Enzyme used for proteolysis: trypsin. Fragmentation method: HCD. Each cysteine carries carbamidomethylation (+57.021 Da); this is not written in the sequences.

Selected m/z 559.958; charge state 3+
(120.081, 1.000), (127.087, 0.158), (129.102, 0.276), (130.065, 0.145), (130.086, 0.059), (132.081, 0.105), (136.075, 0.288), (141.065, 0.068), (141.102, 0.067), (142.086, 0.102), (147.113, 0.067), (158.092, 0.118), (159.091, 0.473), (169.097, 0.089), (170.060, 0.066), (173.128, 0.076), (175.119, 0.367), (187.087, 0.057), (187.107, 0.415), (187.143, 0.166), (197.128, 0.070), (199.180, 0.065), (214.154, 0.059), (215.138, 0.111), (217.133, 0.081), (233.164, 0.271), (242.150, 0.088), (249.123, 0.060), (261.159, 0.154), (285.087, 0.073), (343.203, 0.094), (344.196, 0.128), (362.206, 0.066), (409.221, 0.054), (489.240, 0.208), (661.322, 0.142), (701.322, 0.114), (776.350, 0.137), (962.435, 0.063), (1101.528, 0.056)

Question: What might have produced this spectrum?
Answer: LFTLQIWDTAGQER [90%]; alternatively IFTLQIWDTAGQER [10%]

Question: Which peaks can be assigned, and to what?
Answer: imm(F) = 120.081, y1-17 = 158.092, imm(W) = 159.091, y1 = 175.119, internal-TL-28 = 187.143, internal-TL-18 = 197.128, internal-LQ-28 = 214.154, internal-TL = 215.138, a2 = 233.164, internal-LQ = 242.150, internal-FT = 249.123, b2 = 261.159, b3-18 = 344.196, b3 = 362.206, y4 = 489.240, y6 = 661.322, y7 = 776.350, y8 = 962.435

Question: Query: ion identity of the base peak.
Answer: m/z: 120.081 | Ion: imm(F) | Description: the immonium ion of phenylalanine

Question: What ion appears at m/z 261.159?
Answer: Peak m/z 261.159 -> b2: the first 2 residues (LF), charge 1+.

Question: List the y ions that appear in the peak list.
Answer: y1, y4, y6, y7 and y8.

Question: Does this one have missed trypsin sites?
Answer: It has none.